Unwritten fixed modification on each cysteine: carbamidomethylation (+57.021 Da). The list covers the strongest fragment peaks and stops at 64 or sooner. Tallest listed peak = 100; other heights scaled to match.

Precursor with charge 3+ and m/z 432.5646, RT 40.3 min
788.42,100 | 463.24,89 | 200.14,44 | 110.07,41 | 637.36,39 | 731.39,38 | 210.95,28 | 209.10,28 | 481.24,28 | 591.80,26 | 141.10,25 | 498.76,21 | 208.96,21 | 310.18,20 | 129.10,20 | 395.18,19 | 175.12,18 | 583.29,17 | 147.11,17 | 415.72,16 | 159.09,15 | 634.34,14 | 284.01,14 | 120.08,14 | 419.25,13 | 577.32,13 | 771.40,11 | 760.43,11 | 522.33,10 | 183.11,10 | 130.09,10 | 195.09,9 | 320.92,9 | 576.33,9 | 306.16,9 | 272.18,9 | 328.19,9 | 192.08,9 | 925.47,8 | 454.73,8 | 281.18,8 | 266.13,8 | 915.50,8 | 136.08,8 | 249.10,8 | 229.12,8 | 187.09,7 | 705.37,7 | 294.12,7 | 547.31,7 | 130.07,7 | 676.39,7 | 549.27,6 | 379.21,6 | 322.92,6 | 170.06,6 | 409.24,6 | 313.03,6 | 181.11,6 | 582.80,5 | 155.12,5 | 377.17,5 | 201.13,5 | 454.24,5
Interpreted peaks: 175.12 is y1 +R, 306.16 is y2 +M, 419.25 is y3 +L, 547.31 is y4 +Q, 634.34 is y5 +S, 731.39 is y6 +P, 788.42 is y7 +G, 925.47 is y8 +H, 463.24 is y8^2, 498.76 is y9^2 +A, 591.80 is y10^2 +W, 771.40 is y7-17, 454.24 is y8-18^2, 454.73 is y8-17^2, 582.80 is y10-18^2, 583.29 is y10-17^2, 272.18 is a2, 181.11 is int. AH-28, 195.09 is int. HG, 209.10 is int. AH, 266.13 is int. AHG, 395.18 is int. WAH, 110.07 is immonium H, 159.09 is immonium W
Best hit: IWAHGPSQLMR (99%)
Modified residues: none
Chemical formula: C58H90N18O14S
Calculated mass: 1294.6605 Da
Mass error: +8.9 ppm
Order not fixed by the main ion series: none

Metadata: The analysed material came from Homo sapiens. Fragmentation used: HCD.